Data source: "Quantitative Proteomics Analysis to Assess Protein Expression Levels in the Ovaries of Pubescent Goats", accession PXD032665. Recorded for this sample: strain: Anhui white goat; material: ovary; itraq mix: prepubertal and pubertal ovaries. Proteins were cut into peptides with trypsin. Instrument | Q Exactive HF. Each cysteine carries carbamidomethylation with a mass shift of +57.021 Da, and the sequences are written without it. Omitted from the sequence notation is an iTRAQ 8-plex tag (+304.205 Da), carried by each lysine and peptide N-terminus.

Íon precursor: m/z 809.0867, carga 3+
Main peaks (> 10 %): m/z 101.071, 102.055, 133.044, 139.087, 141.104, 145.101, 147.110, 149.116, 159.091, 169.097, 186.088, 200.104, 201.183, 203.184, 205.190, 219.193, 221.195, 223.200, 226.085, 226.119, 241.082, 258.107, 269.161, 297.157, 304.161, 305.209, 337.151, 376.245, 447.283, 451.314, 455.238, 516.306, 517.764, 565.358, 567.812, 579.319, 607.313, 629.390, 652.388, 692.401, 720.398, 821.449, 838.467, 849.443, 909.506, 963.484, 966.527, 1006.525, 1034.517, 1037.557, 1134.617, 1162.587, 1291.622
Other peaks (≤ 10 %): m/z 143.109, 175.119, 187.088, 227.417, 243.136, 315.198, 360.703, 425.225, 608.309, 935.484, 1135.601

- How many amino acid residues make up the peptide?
  17 amino acid residues.

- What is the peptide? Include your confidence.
  AACLENAQEPAGAWSNK
Confidence in the match: near certain

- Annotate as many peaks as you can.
  - immonium Q, 101.071
- immonium E, 102.055
- immonium C(cam), 133.044
- immonium W, 159.091
- int(PA), 169.097
- int(NA), 186.088
- int(AQ), 200.104
- int(PAG), 226.119
- int(QE), 258.107
- tag ion, 305.209
- b1, 376.245
- b2, 447.283
- y1, 451.314
- y2, 565.358
- y8++, 567.812
- a3, 579.319
- b3, 607.313
- y3, 652.388
- a4, 692.401
- b4, 720.398
- y4-NH3, 821.449
- y4, 838.467
- b5, 849.443
- y5, 909.506
- a6, 935.484
- b6, 963.484
- y6, 966.527
- a7, 1006.525
- b7, 1034.517
- y7, 1037.557
- y8, 1134.617
- b8, 1162.587
- b9, 1291.622